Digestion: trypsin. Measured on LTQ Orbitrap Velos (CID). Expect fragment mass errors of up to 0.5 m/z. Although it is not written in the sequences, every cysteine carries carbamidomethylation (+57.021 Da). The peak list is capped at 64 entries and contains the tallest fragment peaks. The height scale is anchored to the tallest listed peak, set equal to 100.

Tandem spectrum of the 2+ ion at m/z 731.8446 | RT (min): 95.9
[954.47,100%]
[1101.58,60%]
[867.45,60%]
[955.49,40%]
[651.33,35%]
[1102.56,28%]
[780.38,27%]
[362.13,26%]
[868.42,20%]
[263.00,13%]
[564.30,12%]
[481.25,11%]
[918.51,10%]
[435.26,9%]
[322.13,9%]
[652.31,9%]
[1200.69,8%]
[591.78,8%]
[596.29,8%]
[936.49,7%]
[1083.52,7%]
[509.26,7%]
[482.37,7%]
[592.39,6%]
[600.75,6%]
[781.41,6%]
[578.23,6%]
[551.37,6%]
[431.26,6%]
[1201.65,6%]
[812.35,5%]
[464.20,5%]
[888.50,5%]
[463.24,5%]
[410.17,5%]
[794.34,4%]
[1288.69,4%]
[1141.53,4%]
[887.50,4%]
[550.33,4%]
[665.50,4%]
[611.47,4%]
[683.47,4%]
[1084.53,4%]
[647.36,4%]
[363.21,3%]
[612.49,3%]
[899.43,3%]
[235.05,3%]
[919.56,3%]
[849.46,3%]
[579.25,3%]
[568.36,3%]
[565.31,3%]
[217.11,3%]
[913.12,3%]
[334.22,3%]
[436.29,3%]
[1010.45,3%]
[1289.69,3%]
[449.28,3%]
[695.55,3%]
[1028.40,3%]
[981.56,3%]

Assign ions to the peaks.
- 322.13: y2 +FR
- 435.26: y3 +L
- 564.30: y4 +E
- 651.33: y5 +S
- 780.38: y6 +E
- 867.45: y7 +S
- 954.47: y8 +S
- 1101.58: y9 +F
- 551.37: y9^2
- 1200.69: y10 +V
- 600.75: y10^2
- 263.00: b2 +FD
- 362.13: b3 +V
- 509.26: b4 +F
- 596.29: b5 +S
- 812.35: b7 +SE
- 899.43: b8 +S
- 1028.40: b9 +E
- 1141.53: b10 +L
- 1288.69: b11 +F
- 849.46: y7-H2O
- 936.49: y8-H2O
- 1083.52: y9-H2O
- 578.23: b5-H2O
- 794.34: b7-H2O
- 1010.45: b9-H2O
- 235.05: a2
- 334.22: a3
- 481.25: a4
- 568.36: a5
- 363.21: b3 isotope
- 436.29: y3 isotope
- 565.31: y4 isotope
- 652.31: y5 isotope
- 781.41: y6 isotope
- 868.42: y7 isotope
- 955.49: y8 isotope
- 1102.56: y9 isotope
- 1201.65: y10 isotope
- 1289.69: b11 isotope

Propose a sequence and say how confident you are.
* FDVFSSESELFR (prob. 99%)

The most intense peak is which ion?
m/z 954.47 is y8: the last 8 residues (SSESELFR), charge 1+.

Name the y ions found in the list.
y2, y3, y4, y5, y6, y7, y8, y9 and y10.